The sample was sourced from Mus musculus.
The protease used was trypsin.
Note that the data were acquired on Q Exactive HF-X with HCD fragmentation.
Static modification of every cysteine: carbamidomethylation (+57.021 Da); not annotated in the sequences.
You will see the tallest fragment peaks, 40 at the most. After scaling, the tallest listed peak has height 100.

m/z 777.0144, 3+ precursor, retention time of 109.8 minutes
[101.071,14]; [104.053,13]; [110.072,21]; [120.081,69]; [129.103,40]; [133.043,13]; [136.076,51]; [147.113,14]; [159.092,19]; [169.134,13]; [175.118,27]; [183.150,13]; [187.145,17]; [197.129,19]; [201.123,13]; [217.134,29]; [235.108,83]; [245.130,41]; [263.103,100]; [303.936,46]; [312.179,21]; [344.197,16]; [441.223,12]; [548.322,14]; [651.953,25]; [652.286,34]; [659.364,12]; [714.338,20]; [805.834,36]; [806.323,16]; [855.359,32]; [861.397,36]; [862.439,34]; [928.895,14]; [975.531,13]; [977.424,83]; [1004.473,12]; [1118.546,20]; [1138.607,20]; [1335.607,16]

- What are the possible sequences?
  DFLPFVCDGCSGIFCLEHR
Match confidence: secure
Also possible: none in contention

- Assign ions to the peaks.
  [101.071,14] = n/a; [104.053,13] = n/a; [110.072,21] = imm. H; [120.081,69] = imm. F; [129.103,40] = n/a; [133.043,13] = imm. C(cam); [136.076,51] = n/a; [147.113,14] = n/a; [159.092,19] = n/a; [169.134,13] = n/a; [175.118,27] = y1; [183.150,13] = n/a; [187.145,17] = n/a; [197.129,19] = n/a; [201.123,13] = n/a; [217.134,29] = int(PF-CO); [235.108,83] = a2; [245.130,41] = int(PF); [263.103,100] = b2; [303.936,46] = n/a; [312.179,21] = y2; [344.197,16] = int(PFV); [441.223,12] = y3; [548.322,14] = n/a; [651.953,25] = y16+++; [652.286,34] = y16+++ isotope; [659.364,12] = n/a; [714.338,20] = y5; [805.834,36] = y13++; [806.323,16] = n/a; [855.359,32] = y14++; [861.397,36] = y6; [862.439,34] = n/a; [928.895,14] = y15++; [975.531,13] = n/a; [977.424,83] = y16++; [1004.473,12] = n/a; [1118.546,20] = y9; [1138.607,20] = n/a; [1335.607,16] = y11